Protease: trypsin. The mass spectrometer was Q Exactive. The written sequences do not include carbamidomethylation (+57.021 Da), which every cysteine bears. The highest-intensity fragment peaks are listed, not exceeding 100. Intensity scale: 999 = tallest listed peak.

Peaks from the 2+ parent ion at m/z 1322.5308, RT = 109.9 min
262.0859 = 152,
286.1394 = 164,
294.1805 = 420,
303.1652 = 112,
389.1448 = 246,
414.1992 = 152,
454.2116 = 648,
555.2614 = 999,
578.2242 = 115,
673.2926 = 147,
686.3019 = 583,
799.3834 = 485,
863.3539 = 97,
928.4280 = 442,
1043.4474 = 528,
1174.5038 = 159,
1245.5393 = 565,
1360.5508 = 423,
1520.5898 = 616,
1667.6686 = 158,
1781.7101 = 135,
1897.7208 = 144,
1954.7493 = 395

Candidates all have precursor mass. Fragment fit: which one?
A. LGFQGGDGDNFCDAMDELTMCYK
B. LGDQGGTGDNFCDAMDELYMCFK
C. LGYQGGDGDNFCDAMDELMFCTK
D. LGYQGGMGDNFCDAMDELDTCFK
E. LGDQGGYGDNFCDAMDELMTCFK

E fits best. b and y ions that find a matching peak: 0 for A, 5 for B, 12 for C, 3 for D and 16 for E.

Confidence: almost certain, 99%
Identified fragments: {"555.2614": "y4", "454.2116": "y3", "1520.5898": "y12", "686.3019": "y5", "1245.5393": "y10", "1043.4474": "y8", "799.3834": "y6", "928.4280": "y7", "1360.5508": "y11", "294.1805": "y2", "286.1394": "b3", "1174.5038": "y9", "1667.6686": "y13", "262.0859": "internal TC", "414.1992": "b4", "673.2926": "b7-H2O", "1781.7101": "y14", "863.3539": "b9"}